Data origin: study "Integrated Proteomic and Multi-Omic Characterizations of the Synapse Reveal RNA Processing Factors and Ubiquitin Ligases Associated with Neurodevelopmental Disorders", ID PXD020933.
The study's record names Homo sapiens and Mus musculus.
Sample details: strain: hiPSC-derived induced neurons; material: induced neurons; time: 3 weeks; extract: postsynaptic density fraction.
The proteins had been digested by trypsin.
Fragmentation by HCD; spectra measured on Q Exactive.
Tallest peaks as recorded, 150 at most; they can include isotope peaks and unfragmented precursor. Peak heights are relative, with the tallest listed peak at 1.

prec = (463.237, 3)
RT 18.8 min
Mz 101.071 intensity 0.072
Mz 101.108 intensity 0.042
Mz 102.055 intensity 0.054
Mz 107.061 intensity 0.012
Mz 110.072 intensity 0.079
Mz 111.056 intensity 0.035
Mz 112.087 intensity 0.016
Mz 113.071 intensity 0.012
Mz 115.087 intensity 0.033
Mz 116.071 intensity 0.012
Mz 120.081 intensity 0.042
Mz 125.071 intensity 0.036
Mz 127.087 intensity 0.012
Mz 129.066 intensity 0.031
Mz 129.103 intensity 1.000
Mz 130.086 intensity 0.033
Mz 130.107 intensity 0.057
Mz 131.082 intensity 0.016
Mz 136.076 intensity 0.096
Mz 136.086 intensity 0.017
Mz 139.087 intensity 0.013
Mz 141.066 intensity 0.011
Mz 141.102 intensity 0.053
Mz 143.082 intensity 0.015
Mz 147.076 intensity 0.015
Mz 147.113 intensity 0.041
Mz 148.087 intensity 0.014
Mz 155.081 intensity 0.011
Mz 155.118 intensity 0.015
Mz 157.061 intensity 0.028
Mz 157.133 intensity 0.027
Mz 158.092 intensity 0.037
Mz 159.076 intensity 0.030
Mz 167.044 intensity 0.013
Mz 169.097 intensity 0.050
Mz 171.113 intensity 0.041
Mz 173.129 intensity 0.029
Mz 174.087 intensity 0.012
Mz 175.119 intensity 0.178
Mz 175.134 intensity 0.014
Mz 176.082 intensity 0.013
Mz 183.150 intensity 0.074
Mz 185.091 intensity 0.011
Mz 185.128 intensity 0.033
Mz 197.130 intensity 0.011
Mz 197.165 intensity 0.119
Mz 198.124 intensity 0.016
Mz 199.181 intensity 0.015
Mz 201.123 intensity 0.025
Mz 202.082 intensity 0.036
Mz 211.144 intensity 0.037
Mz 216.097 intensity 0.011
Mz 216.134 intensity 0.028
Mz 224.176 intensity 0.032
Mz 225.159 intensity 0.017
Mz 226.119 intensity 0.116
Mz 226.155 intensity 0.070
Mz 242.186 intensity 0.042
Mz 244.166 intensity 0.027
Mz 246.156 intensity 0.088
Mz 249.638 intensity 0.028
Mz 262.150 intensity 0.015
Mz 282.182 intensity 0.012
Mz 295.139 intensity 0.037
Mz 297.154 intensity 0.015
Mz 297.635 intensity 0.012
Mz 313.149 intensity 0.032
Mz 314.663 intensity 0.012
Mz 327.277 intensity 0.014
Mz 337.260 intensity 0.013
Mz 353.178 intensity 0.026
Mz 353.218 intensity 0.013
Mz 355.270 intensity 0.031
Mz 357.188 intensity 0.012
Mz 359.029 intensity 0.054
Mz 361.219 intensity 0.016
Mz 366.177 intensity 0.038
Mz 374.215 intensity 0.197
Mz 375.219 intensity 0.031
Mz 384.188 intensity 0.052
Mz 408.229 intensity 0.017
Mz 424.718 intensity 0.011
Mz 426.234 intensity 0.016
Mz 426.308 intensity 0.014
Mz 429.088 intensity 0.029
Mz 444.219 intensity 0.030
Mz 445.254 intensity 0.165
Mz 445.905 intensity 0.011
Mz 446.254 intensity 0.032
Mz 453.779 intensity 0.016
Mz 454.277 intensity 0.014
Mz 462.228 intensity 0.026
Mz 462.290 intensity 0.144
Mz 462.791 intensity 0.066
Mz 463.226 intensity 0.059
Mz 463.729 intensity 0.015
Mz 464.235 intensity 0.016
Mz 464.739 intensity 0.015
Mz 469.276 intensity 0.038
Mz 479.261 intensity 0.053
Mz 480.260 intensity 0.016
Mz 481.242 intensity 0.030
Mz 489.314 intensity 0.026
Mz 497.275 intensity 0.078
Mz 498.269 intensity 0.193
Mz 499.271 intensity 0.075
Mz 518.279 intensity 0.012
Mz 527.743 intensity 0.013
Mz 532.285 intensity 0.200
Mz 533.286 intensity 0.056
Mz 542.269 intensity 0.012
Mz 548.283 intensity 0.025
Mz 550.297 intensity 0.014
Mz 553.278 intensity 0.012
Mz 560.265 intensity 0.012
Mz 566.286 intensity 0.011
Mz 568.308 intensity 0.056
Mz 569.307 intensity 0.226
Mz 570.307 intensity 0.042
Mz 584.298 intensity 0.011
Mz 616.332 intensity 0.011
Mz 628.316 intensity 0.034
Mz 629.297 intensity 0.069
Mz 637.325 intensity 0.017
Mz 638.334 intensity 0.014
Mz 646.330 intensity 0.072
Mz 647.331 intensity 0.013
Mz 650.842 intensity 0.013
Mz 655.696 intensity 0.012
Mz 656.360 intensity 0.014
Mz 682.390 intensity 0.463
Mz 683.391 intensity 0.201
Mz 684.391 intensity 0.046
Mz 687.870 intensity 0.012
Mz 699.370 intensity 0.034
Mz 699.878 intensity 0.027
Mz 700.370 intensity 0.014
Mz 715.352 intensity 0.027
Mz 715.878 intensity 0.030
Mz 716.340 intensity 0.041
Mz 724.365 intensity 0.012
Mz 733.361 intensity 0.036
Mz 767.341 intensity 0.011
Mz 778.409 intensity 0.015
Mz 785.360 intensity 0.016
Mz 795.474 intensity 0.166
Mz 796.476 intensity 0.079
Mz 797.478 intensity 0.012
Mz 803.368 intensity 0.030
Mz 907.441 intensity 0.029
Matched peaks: 101.071 = imm(Q); 112.087 = imm(R-NH3); 141.102 = a2; 158.092 = y1-NH3; 169.097 = b2; 175.119 = y1; 246.156 = y2; 295.139 = int. PQS-H2O; 297.154 = b3; 313.149 = int. PQS; 314.663 = y6-H2O^2+; 357.188 = y3-NH3; 366.177 = b4-H2O; 374.215 = y3; 375.219 = y3 isotope; 384.188 = b4; 426.234 = int. PQSL; 445.254 = y4; 446.254 = y4 isotope; 469.276 = a5; 479.261 = b5-H2O; 480.260 = b5-H2O isotope; 497.275 = b5; 532.285 = y5; 533.286 = y5 isotope; 550.297 = b6-H2O; 568.308 = b6; 628.316 = y6-H2O; 629.297 = y6-NH3; 637.325 = b7-H2O; 638.334 = b7-H2O isotope; 646.330 = y6; 647.331 = y6 isotope; 715.352 = y7-H2O; 716.340 = y7-NH3; 724.365 = b8-H2O; 733.361 = y7; 803.368 = y8-NH3
Peptide call: APQSLASSNSAQAR
Confidence in the match: confident
PTMs: none
Formula: C55H94N20O22
Intensity explained: 27%
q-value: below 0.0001